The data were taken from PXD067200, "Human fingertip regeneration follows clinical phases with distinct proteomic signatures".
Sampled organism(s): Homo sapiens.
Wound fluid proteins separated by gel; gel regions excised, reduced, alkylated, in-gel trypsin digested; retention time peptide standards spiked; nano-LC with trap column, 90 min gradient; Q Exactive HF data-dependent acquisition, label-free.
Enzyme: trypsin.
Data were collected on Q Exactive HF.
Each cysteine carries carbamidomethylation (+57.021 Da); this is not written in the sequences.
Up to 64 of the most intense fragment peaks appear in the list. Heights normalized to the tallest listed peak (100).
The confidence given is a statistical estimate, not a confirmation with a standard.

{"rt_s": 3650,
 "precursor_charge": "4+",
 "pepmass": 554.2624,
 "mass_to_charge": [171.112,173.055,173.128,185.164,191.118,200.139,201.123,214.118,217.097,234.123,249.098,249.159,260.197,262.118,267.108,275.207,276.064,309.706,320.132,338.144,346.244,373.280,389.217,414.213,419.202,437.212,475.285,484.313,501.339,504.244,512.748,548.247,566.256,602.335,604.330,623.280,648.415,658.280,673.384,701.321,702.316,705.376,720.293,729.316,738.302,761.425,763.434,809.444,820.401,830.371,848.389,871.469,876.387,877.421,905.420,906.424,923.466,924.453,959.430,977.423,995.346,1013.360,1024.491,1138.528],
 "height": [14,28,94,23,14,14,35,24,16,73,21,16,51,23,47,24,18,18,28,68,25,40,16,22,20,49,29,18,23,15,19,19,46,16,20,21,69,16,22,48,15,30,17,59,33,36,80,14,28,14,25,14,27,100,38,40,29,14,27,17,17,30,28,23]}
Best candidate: LYHS[Formyl]EAFTVNFGDTEEAKK [moderate, 80%]
Precursor neutral mass: 2213.020 Da
Ion assignments:
249.159 → a2
275.207 → y2
346.244 → y3
414.213 → b3
475.285 → y4
512.748 → y9^2+
604.330 → y5
658.280 → b5
701.321 → a6
705.376 → y6
729.316 → b6
820.401 → y7
848.389 → a7
876.387 → b7
877.421 → y8
959.430 → b8-H2O
977.423 → b8
1024.491 → y9
1138.528 → y10